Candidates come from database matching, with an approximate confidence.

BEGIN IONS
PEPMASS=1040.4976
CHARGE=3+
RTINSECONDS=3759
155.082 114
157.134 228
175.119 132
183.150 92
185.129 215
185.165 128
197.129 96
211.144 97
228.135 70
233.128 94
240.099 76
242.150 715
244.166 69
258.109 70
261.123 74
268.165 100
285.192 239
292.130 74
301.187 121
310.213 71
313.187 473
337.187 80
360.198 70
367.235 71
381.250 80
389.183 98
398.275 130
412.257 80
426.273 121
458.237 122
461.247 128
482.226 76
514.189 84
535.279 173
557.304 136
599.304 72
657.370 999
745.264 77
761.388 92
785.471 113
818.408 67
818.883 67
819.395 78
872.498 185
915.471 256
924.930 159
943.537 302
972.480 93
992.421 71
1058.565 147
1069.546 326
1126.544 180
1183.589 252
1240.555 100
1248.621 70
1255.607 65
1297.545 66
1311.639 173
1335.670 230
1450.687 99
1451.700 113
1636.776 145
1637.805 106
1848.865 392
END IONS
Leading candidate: ALGALVDSCAPGLCPDWDSW(kyn)DASKPVTNAR
Confidence: strong
Elemental formula: C134H207N37O45S2; Calculated mass: 3118.4488 Da; Share of listed intensity explained: 60%; Organism: Homo sapiens
Ions assigned: 175.12 -> y1 +R; 360.20 -> y3 +NA; 461.25 -> y4 +T; 657.37 -> y6 +PV; 785.47 -> y7 +K; 872.50 -> y8 +S; 943.54 -> y9 +A; 1058.57 -> y10 +D; 1248.62 -> y11 +W(kyn); 1335.67 -> y12 +S; 1450.69 -> y13 +D; 1636.78 -> y14 +W; 818.88 -> y14^2; 1848.87 -> y16 +PD; 924.93 -> y16^2; 1240.56 -> y23^2; 185.13 -> b2 +AL; 242.15 -> b3 +G; 313.19 -> b4 +A; 426.27 -> b5 +L; 157.13 -> a2; 285.19 -> a4; 398.28 -> a5; 155.08 -> int(PG); 197.13 -> int(PV); 268.17 -> int(PGL); 412.26 -> int(SKPV); 1451.70 -> y13 13C

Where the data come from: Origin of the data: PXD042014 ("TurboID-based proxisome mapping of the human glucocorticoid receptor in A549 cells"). Sample origin: Homo sapiens. The digesting enzyme was trypsin. Mass spectrometer Q Exactive HF, fragmentation HCD.